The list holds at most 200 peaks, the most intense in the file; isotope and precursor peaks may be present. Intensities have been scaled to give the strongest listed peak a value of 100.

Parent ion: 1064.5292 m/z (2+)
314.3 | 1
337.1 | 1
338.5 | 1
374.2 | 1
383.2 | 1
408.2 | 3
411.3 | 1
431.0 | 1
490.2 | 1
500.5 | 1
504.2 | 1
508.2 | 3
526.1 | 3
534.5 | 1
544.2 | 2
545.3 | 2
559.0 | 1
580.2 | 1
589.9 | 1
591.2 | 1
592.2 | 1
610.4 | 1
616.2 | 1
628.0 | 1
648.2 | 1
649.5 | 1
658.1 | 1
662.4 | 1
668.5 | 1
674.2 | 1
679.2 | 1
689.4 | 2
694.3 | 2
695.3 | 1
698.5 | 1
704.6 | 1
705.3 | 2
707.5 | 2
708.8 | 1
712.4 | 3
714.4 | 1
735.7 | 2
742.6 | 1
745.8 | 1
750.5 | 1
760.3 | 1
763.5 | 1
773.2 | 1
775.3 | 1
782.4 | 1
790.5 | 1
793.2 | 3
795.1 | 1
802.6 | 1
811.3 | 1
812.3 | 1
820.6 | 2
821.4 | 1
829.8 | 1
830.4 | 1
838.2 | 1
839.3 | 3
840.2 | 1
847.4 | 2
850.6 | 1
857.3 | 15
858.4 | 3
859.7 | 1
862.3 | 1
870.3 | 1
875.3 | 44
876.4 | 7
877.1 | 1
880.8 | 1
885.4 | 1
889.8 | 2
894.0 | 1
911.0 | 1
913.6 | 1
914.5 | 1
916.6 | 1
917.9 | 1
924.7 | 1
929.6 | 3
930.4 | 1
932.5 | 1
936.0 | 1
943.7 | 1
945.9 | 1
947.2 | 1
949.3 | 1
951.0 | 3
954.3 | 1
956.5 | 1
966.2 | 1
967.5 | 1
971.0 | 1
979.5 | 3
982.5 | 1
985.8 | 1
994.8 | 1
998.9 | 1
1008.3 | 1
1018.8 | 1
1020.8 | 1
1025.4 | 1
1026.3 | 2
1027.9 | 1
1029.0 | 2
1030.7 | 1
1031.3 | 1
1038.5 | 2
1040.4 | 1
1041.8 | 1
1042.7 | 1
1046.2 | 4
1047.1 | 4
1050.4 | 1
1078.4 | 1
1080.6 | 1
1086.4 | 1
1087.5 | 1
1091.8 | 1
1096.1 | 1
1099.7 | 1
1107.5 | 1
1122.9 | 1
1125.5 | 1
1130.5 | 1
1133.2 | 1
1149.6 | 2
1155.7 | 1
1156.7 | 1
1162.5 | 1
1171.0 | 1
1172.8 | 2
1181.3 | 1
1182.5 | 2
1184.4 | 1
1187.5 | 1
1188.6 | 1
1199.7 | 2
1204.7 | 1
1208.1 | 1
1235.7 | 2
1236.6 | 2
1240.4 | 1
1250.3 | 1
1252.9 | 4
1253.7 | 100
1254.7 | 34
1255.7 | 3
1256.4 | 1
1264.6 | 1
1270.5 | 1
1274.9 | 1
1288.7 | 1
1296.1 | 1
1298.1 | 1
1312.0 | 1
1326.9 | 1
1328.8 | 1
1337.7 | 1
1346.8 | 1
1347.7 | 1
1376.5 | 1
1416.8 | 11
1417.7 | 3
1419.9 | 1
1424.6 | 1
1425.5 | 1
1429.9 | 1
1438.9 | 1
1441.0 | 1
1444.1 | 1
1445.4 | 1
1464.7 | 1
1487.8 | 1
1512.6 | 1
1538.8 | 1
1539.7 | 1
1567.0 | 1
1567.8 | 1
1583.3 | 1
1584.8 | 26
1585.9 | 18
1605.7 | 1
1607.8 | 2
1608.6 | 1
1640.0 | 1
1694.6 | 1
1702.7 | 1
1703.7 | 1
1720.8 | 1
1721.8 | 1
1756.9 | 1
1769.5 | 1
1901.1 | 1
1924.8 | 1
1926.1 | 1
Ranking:
- GLGGSGDPAYPGGIFNFLGFGK 99%
Explained intensity: 64%
Backbone bonds with an ion: 7 of 21
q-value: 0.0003
Observed mass: 2127.044 Da
Order not shown by the fragments: G1-L2, G4-D7, P8-A9, P11-I14, F15-L18, G19-K22
Explained peaks: 408.2 is y4+, 929.6 is y8+, 1253.7 is y12+, 1416.8 is y13+, 1584.8 is y15+, 793.2 is y15++, 951.0 is y19++, 979.5 is y20++, 544.2 is b7+, 712.4 is b9+, 875.3 is b10+, 1235.7 is y12-H2O+, 1236.6 is y12-NH3+, 526.1 is b7-H2O+, 694.3 is b9-H2O+, 857.3 is b10-H2O+, 695.3 is b9-H2O+ isotope, 858.4 is b10-H2O+ isotope, 876.4 is b10+ isotope, 930.4 is y8+ isotope, 1254.7 is y12+ isotope, 1417.7 is y13+ isotope, 1585.9 is y15+ isotope

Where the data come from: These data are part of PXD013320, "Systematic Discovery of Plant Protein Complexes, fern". The sample analysed here came from Ceratopteris richardii. Conditions of this sample: run type: fraction series; material: frond extract; extract: native extract, size exclusion chromatography. The sample was digested using trypsin. Instrument | Orbitrap Fusion. Fragment tolerance: 0.5 m/z.